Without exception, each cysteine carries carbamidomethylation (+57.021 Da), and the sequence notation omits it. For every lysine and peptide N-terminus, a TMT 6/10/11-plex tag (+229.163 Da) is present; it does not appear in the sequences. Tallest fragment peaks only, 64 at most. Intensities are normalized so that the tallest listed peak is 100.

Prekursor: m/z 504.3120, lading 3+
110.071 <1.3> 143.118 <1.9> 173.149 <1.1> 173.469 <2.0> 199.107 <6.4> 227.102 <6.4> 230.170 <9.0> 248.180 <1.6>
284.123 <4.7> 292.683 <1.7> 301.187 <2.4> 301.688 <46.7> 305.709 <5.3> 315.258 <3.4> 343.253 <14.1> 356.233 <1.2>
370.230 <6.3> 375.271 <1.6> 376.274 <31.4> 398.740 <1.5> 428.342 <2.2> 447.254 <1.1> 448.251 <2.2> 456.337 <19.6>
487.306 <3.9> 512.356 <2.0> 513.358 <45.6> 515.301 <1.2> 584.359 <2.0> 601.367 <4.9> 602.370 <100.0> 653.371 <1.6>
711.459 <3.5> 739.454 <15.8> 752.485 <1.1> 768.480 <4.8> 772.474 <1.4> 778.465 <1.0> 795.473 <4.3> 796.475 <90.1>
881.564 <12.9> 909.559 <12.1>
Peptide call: LIGPEGLPEK, 0.99
PTMs: only the fixed ones; Calculated mass: 1509.9172 Da; Precursor error: -2.0 ppm; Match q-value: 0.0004; Protein match: Metallo-beta-lactamase domain-containing protein (CTHT_0013210, G0S1D5); Species: Chaetomium thermophilum; Order taken from the database: P4-E5, P8-E9
Interpreted peaks:
| m/z | ion |
|---|---|
| 602.370 | y3+ |
| 796.475 | b6+ |
| 301.688 | y3++ |
| 513.358 | b3+ |
| 376.274 | y1+ |
| 456.337 | b2+ |
| 739.454 | b5+ |
| 343.253 | b1+ |
| 881.564 | a7+ |
| 909.559 | b7+ |
| 230.170 | tag ion |
| 199.107 | internal-PE-CO |
| 227.102 | internal-PE |
| 768.480 | a6+ |
| 284.123 | internal-GPE |
| 487.306 | y2-H2O+ |
| 711.459 | a5+ |
| 315.258 | a1+ |
| 428.342 | a2+ |
| 584.359 | y3-H2O+ |
| 292.683 | y3-H2O++ |
| 772.474 | y5+ |
| 778.465 | b6-H2O+ |

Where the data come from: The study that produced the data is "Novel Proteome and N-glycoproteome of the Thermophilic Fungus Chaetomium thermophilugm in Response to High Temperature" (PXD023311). This one is from Thermochaetoides thermophila. Conditions of this sample: strain: CGMCC 3.17990; material: mycelium; medium: CCM medium; time: 3 days growth; temperature: 30, 50 and 55 °C mixed in one TMT set; fraction: 2. Cleavage enzyme: trypsin. Fragment spectra were generated by HCD and measured on Q Exactive Plus.